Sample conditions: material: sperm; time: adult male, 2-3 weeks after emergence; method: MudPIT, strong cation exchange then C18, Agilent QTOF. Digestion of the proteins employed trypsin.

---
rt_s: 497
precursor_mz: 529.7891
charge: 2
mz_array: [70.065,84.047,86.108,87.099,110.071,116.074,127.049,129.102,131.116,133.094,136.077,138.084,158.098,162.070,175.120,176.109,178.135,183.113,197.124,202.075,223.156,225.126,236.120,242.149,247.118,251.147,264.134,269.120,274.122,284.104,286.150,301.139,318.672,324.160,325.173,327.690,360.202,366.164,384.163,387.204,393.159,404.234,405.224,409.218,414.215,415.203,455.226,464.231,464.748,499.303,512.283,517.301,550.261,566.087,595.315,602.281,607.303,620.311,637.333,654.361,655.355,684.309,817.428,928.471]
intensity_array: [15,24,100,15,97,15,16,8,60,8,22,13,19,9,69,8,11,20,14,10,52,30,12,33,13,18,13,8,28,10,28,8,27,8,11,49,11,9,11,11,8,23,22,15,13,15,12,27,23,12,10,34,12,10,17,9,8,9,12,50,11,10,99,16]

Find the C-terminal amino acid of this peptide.
It is arginine (R).

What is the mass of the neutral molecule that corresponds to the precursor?
Computed: 1057.564 Da. Method: (m/z − 1.00728) × 2.

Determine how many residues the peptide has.
It has 8 residues.

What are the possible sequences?
LQYHLTQR
Confidence: 99%

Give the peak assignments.
y1: 175.12
y3: 404.23
y4: 517.30
y5: 654.36
y5^2: 327.69
y6: 817.43
y6^2: 409.22
b2: 242.15
b3: 405.22
b5: 655.36
y1-NH3: 158.10
y2-NH3: 286.15
y4-H2O: 499.30
y5-H2O^2: 318.67
y7-NH3: 928.47
y7-H2O^2: 464.23
y7-NH3^2: 464.75
b2-NH3: 225.13
b3-H2O: 387.20
b5-H2O: 637.33
internal HL-CO: 223.16
internal HL: 251.15
internal YHL: 414.22
H immonium: 110.07
Y immonium: 136.08

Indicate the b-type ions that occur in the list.
b2, b3 and b5.